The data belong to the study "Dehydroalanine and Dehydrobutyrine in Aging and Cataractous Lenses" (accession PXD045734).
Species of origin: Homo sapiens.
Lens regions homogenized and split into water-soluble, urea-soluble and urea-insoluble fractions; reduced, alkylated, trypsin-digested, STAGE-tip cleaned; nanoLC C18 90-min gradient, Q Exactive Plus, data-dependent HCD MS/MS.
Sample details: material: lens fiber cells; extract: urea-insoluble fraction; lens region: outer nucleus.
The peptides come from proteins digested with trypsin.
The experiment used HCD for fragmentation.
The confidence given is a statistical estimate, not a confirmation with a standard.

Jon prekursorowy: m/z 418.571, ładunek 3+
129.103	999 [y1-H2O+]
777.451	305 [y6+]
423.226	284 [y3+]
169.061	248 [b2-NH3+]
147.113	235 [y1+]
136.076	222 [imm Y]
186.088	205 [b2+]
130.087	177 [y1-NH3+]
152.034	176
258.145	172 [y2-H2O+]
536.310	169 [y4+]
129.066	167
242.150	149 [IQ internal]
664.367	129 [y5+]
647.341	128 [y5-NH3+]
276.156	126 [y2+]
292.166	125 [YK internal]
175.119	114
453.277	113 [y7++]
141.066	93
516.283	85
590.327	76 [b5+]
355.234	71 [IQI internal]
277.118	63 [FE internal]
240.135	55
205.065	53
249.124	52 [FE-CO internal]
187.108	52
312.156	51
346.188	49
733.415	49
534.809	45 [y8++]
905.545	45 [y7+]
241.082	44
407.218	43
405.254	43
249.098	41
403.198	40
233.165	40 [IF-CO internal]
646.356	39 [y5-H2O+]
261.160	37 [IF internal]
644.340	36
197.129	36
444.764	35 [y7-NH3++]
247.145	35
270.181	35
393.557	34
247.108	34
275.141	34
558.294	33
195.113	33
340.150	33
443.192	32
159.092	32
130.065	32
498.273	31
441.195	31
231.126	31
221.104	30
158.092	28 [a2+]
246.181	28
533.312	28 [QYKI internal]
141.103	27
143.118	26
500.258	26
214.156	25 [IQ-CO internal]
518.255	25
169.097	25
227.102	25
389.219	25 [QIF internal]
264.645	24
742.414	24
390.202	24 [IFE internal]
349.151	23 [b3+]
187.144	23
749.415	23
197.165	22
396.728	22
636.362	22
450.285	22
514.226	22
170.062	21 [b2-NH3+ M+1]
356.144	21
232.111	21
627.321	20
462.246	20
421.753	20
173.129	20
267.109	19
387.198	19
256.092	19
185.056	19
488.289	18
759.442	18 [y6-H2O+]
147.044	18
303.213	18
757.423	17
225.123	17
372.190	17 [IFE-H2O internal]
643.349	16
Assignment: GQYKIQIFEK, 0.99
Chemical formula: C59H92N14O16
Theoretical neutral mass: 1252.6816 Da
Intensity explained: 65%
Bonds covered: 8 of 9
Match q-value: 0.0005
Protein match: Gamma-crystallin S (CRYGS, P22914)
Location: 92-101
Peptide ends: one end was not made by the enzyme